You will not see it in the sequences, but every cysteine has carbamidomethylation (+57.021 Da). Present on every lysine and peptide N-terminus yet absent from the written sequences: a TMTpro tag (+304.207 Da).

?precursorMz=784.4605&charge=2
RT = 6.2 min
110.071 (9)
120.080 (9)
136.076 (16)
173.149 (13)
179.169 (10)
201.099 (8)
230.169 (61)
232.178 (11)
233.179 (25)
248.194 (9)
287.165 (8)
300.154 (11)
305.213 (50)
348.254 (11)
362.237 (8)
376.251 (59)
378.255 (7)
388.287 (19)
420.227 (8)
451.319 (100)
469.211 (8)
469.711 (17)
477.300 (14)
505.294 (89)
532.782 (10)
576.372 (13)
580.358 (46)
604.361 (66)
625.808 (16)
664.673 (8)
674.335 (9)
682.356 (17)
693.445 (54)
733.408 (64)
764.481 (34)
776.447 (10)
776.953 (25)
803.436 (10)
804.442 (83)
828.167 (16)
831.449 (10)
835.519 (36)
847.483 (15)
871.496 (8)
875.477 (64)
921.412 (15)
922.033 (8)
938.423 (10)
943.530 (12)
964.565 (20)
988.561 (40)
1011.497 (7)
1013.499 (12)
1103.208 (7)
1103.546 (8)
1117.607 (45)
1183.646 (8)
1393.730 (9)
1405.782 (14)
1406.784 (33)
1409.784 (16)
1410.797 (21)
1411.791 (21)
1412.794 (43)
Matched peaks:
m/z 451.32: y1 +K
m/z 580.36: y2 +E
m/z 693.45: y3 +L
m/z 764.48: y4 +A
m/z 835.52: y5 +A
m/z 964.57: y6 +E
m/z 376.25: b1 +A
m/z 505.29: b2 +E
m/z 604.36: b3 +V
m/z 733.41: b4 +E
m/z 804.44: b5 +A
m/z 875.48: b6 +A
m/z 988.56: b7 +L
m/z 1117.61: b8 +E
m/z 348.25: a1
m/z 477.30: a2
m/z 576.37: a3
m/z 776.45: a5
m/z 847.48: a6
m/z 300.15: int(VEA)
m/z 305.21: intact tag
Plausible peptides:
- AEVEAALEK: confident
Modifications: only the fixed ones
Molecular formula: C57[13C]14H120N12[15N]4O22
Backbone bonds with an ion: 8 of 8
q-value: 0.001
From protein: Plectin (PLEC, Q15149)
Protein's organism: Homo sapiens

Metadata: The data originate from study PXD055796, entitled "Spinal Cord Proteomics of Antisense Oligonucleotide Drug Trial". The sample was sourced from Homo sapiens. Sample conditions: run type: fraction series; material: spinal cord tissue; extract: high-pH reversed-phase peptide fraction; fraction: 60. The enzyme used for digestion was trypsin. Fragmentation: HCD; instrument: Orbitrap Astral.